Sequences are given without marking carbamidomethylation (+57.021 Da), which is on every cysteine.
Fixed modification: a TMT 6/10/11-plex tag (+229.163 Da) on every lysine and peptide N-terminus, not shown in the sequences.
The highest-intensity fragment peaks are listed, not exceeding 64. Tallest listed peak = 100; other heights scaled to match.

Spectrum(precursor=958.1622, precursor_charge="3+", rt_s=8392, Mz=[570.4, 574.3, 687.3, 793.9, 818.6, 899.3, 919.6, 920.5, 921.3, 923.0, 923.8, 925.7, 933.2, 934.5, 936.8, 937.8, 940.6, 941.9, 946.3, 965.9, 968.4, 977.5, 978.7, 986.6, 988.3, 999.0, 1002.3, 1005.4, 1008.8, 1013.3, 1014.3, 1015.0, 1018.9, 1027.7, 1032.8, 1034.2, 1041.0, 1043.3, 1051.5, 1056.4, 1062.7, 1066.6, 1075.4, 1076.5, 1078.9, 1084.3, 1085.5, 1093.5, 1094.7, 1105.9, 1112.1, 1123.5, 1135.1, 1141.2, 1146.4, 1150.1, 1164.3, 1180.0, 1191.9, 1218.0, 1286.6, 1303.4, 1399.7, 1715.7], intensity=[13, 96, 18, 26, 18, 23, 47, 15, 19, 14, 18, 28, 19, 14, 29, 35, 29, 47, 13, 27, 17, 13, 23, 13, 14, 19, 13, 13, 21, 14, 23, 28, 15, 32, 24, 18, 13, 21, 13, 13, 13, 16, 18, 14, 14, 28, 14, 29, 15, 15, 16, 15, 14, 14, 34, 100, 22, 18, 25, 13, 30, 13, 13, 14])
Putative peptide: NGLPYFSYDLGSGDTHTMIPTK (high)
Modifications: only the fixed ones; Chemical formula: C124[13C]8H200N28[15N]2O39S; Calculated monoisotopic mass: 2871.4519 Da; Precursor error: +4.5 ppm; Explained intensity: 36%; Bond coverage: 10 of 21; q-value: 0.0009; From protein: Laminin subunit alpha-2 (LAMA2, P24043); Position in protein: 2820-2841; Organism: Homo sapiens; Residues whose order the peaks leave open: N1-L3, P4-S7, Y8-D9, G11-D14, P20-K22
Peak assignments:
574.3: y3
687.3: y4
818.6: y5
919.6: y6
1056.4: y7
793.9: y13(2+)
933.2: y15(2+)
1180.0: y19(2+)
1286.6: b9
1399.7: b10
1715.7: b14
977.5: b16(2+)
1027.7: b17(2+)
1093.5: b18(2+)
1150.1: b19(2+)
1141.2: b19-18(2+)
920.5: y6 iso1

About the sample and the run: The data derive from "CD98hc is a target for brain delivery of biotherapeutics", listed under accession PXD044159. Organism: Homo sapiens. Cleaved with trypsin. Precursors were fragmented using CID; instrument: Orbitrap Fusion. Fragment tolerance: 0.5 m/z.